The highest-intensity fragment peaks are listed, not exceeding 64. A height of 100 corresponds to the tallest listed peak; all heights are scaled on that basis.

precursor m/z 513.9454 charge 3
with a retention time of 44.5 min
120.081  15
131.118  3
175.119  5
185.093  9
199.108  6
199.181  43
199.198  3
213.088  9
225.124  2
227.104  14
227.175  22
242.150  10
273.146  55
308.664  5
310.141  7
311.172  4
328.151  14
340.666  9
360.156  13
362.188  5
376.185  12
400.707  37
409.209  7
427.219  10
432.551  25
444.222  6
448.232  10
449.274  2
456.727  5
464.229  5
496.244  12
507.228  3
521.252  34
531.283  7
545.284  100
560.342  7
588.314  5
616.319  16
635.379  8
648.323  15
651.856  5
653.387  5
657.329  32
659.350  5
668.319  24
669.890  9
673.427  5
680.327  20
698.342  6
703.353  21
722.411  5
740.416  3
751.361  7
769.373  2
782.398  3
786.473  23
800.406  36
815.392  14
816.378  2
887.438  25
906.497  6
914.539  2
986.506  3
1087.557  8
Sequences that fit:
#1 LLPETVSPSAPSWR (confidence 99%)
Modifications: none
Theoretical neutral mass: 1538.8093 Da
Mass error: +3.3 ppm
Cleavages seen: 10 of 13
Neutral mass: 1538.814 Da
Order not fixed by the main ion series: P3-E4, S12-W13
Annotated peaks: y1 (175.119), internal SP (185.093), internal PE-CO (199.108), a2 (199.181), internal PE (227.104), b2 (227.175), y4^2+ (273.146), y5^2+ (308.664), internal PET-H2O (310.141), internal PET (328.151), y7^2+ (400.707), internal PETV (427.219), y8^2+ (444.222), y3 (448.232), y4 (545.284), y5 (616.319), b6-H2O (635.379), y12-H2O^2+ (648.323), b6 (653.387), y12^2+ (657.329), y6 (703.353), b7-H2O (722.411), b7 (740.416), y7-H2O (782.398), y7 (800.406), y8 (887.438), b9-H2O (906.497), y9 (986.506), y10 (1087.557)

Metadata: Derived from Homo sapiens. The protein sample was treated with trypsin for digestion. Tandem mass spectra were obtained by HCD.